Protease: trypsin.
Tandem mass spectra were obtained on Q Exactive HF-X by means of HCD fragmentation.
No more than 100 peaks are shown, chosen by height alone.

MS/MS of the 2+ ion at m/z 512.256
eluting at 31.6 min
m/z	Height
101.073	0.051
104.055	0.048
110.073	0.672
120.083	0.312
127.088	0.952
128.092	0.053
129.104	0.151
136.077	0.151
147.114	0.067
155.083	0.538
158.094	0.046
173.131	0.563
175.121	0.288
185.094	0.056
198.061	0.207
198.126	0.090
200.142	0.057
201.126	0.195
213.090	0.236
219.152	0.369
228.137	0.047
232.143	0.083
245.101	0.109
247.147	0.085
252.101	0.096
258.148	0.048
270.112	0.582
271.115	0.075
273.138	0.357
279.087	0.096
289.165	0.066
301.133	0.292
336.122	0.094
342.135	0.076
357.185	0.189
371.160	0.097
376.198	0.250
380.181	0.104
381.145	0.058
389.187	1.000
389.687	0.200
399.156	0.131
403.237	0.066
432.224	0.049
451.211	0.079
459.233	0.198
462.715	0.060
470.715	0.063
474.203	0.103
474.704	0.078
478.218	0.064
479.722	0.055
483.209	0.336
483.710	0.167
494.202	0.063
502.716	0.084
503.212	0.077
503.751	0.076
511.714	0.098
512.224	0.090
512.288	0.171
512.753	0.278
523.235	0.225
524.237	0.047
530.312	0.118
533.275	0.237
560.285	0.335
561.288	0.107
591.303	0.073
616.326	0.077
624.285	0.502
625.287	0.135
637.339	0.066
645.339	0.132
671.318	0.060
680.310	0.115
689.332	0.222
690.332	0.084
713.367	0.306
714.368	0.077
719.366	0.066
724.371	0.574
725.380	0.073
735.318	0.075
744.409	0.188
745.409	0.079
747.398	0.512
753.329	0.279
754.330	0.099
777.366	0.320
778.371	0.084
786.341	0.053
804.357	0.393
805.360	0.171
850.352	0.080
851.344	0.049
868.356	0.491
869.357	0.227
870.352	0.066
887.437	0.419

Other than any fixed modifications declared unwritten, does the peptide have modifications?
Yes, namely oxidation on M4.

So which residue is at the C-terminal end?
It is arginine (R).

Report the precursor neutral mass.
The neutral mass is 1022.497 Da, from (m/z − 1.00728) × 2.

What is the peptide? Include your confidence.
1. VFPM[+15.9949]TAEGR | 99%

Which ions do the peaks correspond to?
* 389.187 = y7++
* 219.152 = a2+
* 777.366 = y7+
* 120.083 = immonium F
* 713.367 = y7-CH4SO+
* 175.121 = y1+
* 533.275 = y5+
* 389.687 = y7++ iso1
* 357.185 = y7-CH4SO++
* 680.310 = y6+
* 380.181 = y7-H2O++
* 247.147 = b2+
* 778.371 = y7+ iso1
* 232.143 = y2+
* 714.368 = y7-CH4SO+ iso1
* 432.224 = y4+
* 104.055 = immonium M
* 158.094 = y1-NH3+

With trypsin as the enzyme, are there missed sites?
Missed sites: 0.